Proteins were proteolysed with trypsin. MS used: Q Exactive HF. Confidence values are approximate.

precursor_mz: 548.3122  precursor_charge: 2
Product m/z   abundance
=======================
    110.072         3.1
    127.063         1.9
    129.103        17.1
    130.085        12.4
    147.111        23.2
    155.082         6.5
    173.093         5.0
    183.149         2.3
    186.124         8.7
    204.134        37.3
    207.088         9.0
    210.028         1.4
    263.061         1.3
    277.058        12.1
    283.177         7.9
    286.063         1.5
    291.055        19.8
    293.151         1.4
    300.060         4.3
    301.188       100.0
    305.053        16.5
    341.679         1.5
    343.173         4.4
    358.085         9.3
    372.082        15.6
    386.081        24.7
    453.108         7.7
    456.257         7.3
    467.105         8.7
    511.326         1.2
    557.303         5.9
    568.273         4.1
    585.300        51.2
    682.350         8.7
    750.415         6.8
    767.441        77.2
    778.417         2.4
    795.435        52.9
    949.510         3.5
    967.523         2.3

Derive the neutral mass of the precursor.
Take the m/z, subtract 1.00728, multiply what remains by 2, and you get 1094.610 Da.

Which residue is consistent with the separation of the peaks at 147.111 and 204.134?
The gap is 57.023, which matches glycine (G), residue mass 57.021.

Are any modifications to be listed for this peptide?
Modifications to report: none.

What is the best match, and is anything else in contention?
RGELEPLPGK
Estimated confidence: near certain, 99%
Other contenders: -

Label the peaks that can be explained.
301.188 → y(3)
767.441 → a(7)
795.435 → b(7)
585.300 → b(5)
204.134 → y(2)
147.111 → y(1)
129.103 → y(1)-18
130.085 → y(1)-17
186.124 → y(2)-18
682.350 → b(6)
283.177 → y(3)-18
456.257 → b(4)
155.082 → internal-PG
557.303 → a(5)
343.173 → b(3)
568.273 → b(5)-17
949.510 → b(9)
778.417 → b(7)-17
341.679 → b(6)(2+)
293.151 → b(5)(2+)
511.326 → y(5)

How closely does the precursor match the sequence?
Calculated m/z 548.3115 implies an error of +1.3 ppm.